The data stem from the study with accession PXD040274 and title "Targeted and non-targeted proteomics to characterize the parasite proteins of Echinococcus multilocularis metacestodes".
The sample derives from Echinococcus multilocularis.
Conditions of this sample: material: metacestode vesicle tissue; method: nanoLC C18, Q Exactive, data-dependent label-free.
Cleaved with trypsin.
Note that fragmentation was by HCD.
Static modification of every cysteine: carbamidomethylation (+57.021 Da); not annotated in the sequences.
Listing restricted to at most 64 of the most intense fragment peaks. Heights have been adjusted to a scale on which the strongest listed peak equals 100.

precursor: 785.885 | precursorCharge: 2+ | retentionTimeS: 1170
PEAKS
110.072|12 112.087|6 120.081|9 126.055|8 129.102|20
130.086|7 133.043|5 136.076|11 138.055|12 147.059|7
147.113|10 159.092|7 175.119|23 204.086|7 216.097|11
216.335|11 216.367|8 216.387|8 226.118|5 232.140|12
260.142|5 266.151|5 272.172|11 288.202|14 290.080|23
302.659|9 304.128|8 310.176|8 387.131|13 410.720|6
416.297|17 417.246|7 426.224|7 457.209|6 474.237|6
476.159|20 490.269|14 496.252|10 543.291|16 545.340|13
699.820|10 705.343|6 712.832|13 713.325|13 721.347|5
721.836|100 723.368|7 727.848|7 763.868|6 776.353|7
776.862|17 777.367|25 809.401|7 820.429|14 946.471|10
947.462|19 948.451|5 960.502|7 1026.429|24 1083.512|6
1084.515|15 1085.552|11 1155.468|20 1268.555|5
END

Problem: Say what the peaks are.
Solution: 147.113 y(1) +K | 416.297 y(3) +IR | 545.340 y(4) +E | 490.269 y(7)(2+) +RYD | 216.097 b(2) +TN | 1026.429 b(8) | 1155.468 b(9) +E | 1268.555 b(10) +I | 712.832 b(11)(2+) +R | 129.102 y(1)-18 | 130.086 y(1)-17 | 777.367 precursor-17(2+) | 112.087 Imm-R-17 | 120.081 Imm-F | 136.076 Imm-Y

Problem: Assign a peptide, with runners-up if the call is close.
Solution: TNFNDRYDEIRK - 99%

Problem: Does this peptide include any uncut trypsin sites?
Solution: The sequence shows 2: after R6 and R11.

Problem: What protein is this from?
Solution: 60S ribosomal protein L7a (EmuJ_000887400, A0A068YD67), residues 255 to 266.

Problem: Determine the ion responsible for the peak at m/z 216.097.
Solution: The ion observed at m/z 216.097 is b(2). It represents the first 2 residues (TN), charge 1+.